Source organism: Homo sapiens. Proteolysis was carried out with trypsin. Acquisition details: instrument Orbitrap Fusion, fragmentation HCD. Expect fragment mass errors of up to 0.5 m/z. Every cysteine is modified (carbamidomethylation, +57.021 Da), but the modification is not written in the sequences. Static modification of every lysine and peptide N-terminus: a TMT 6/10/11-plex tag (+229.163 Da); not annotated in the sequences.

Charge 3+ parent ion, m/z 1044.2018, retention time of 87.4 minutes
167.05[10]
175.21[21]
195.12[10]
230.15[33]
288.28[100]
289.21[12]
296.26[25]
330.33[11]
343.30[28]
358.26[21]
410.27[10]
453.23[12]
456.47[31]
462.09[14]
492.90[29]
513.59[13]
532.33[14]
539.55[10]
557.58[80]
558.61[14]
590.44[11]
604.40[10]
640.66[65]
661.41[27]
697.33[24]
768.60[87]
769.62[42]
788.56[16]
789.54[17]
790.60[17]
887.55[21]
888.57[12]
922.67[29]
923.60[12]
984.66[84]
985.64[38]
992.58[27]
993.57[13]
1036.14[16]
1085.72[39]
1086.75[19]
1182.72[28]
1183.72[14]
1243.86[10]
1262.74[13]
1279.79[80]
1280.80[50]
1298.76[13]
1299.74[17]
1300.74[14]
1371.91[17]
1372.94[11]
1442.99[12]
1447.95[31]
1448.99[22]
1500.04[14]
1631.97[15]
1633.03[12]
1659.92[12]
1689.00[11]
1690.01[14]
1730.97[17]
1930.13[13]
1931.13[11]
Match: LLTPNPGYGTQAGPSPAPPTPPEEEDLR (99%)
Modified residues: only the fixed ones
Elemental formula: C136[13C]4H217N34[15N]O46
Precursor error: +0.5 ppm
Source protein: Mucolipin-1 (MCOLN1, Q9GZU1)
Measured neutral mass: 3129.584 Da
Fragment assignments: y1 at 175.21, y2 at 288.28, b1 at 343.30, b2 at 456.47, b7++ at 462.09, y8++ at 492.90, y4 at 532.33, b3-H2O at 539.55, b3 at 557.58, b3 13C at 558.61, y11++ at 640.66, y5 at 661.41, b5 at 768.60, b5 13C at 769.62, y7 at 887.55, y7 13C at 888.57, b7 at 922.67, b7 13C at 923.60, y8 at 984.66, y8 13C at 985.64, b8 or y9 at 1085.72, y10 at 1182.72, y10 13C at 1183.72, b10 at 1243.86, y11-NH3 at 1262.74, y11 at 1279.79, y11 13C at 1280.80, b11 at 1371.91, b11 13C at 1372.94, b12 at 1442.99, y13 at 1447.95, y13 13C at 1448.99, b13 at 1500.04, y15 at 1631.97, y15 13C at 1633.03, y16 at 1689.00